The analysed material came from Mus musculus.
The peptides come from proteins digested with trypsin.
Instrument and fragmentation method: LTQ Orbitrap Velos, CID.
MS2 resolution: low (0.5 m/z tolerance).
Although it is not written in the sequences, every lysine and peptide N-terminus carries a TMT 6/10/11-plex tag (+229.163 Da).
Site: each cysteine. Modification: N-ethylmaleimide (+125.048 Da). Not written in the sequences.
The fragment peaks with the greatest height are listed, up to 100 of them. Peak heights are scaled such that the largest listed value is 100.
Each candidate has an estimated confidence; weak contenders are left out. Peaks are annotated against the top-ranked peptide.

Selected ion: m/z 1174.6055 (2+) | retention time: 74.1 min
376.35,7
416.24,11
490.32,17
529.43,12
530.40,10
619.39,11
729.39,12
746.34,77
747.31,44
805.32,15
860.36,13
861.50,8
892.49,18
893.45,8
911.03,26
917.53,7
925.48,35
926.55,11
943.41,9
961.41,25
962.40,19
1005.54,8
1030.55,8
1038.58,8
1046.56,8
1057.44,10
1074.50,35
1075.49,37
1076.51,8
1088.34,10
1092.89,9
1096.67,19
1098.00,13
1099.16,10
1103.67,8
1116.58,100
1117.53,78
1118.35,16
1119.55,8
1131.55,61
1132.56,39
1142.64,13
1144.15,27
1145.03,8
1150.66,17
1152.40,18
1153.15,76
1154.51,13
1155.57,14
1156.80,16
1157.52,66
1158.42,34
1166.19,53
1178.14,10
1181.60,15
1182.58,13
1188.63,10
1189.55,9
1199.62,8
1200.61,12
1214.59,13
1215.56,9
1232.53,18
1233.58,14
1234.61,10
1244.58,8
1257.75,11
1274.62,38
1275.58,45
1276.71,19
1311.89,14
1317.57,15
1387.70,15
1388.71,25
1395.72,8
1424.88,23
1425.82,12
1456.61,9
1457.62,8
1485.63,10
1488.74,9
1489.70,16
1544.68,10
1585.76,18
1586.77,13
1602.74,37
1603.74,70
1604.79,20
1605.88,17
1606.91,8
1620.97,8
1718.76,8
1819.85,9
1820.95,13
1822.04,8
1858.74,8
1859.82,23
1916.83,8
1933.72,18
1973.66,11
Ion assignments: y1 376.35 | y2 490.32 | y3 619.39 | y4 805.32 | y5 892.49 | y6 1005.54 | y7 1116.58 | y9 1274.62 | y10 1387.70 | y11 1488.74 | y12 1602.74 | b1 416.24 | b4 746.34 | b5 860.36 | b6 961.41 | b7 1074.50 | b8 1131.55 | b9 1232.53 | b11 1456.61 | b14 1858.74 | y8-H2O 1199.62 | y8-NH3 1200.61 | y12-NH3 1585.76 | b4-NH3 729.39 | b6-H2O 943.41 | b7-NH3 1057.44 | b9-H2O 1214.59 | a7 1046.56 | a8 1103.67 | b4 iso1 747.31 | b5 iso1 861.50 | y5 iso1 893.45 | b6 iso1 962.40 | y7 iso1 1117.53 | b8 iso1 1132.56 | b9 iso1 1233.58 | b11 iso1 1457.62 | y12-NH3 iso1 1586.77
Best match: WNTDNTLGTE(-18.01)ISWENK
Confidence: very likely, 85%
Modifications: dehydration on E10; Calculated monoisotopic mass: 2347.1850 Da; Mass error: +4.9 ppm; Explained intensity: 44%; Cleavages seen: 13 of 15; Protein match: Non-selective voltage-gated ion channel VDAC3 (Vdac3, Q60931); Location: 75-90; Taxon: Mus musculus; Residues the ladder does not order: N2-D4